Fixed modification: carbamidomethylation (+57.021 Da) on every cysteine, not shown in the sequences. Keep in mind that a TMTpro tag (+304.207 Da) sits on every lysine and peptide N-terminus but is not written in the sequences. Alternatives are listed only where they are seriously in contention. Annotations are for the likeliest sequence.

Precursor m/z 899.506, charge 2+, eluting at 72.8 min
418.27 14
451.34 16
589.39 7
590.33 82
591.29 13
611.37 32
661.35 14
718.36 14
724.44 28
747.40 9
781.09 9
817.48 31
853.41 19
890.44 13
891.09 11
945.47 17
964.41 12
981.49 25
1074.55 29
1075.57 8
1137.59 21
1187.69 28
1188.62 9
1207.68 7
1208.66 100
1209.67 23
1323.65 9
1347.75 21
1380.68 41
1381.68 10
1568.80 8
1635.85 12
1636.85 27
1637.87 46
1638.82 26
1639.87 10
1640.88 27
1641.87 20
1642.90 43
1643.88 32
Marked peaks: y1 +K at 451.34; y2 +C at 611.37; y3 +L at 724.44; y4 +E at 853.41; y5 +Q at 981.49; y7 +GV at 1137.59; y8 +A at 1208.66; y9 +D at 1323.65; y10 +G at 1380.68; b1 +L at 418.27; b3 +GD at 590.33; b4 +A at 661.35; b5 +G at 718.36; b6 +V at 817.48; b7 +Q at 945.47; b8 +E at 1074.55; b9 +L at 1187.69; b10 +C at 1347.75; y5-NH3 at 964.41; prec-H2O++ at 890.44; b3 iso1 at 591.29; b8 iso1 at 1075.57; b9 iso1 at 1188.62; y8 iso1 at 1209.67; y10 iso1 at 1381.68
Candidate: LGDAGVQELCK (confidence 0.99)
PTMs: only the fixed ones | Chemical formula: C65[13C]14H134N16[15N]4O24S | Calculated mass: 1796.9952 Da | Explained intensity: 68% | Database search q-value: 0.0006 | Neutral mass: 1796.997 Da | Order not shown by the fragments: none

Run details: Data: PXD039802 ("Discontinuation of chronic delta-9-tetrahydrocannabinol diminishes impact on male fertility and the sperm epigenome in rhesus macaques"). Derived from Macaca mulatta. Sample details: run type: fraction series; material: seminal fluid; mixed conditions: pre-THC, moderate THC, heavy THC and post-discontinuation samples plus pooled reference. enzyme=trypsin. The spectra were recorded on Orbitrap Fusion. Fragment tolerance: 0.5 m/z.